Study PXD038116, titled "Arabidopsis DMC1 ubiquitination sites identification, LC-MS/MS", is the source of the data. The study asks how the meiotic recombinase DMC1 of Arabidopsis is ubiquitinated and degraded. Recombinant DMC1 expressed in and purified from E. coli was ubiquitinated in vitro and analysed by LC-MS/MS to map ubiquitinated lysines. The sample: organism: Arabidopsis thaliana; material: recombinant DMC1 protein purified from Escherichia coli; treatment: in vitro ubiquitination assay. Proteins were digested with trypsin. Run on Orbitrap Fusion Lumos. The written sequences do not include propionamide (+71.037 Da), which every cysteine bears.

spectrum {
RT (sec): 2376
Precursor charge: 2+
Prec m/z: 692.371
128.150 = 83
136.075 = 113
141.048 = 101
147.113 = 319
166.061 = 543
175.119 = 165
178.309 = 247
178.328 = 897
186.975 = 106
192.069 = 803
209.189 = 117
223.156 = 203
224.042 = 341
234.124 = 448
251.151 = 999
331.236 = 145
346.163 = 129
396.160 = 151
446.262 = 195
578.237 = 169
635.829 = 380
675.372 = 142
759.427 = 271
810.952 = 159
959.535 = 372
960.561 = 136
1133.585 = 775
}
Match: IHCSILAEDAIK
Estimated probability: 0.99
Theoretical neutral mass: 1382.7228 Da
Intensity explained: 43%
Ion assignments: y1 = 147.113; a2 = 223.156; b2 = 251.151; y3 = 331.236; y4 = 446.262; y11++ = 635.829; y7 = 759.427; y9 = 959.535; y10 = 1133.585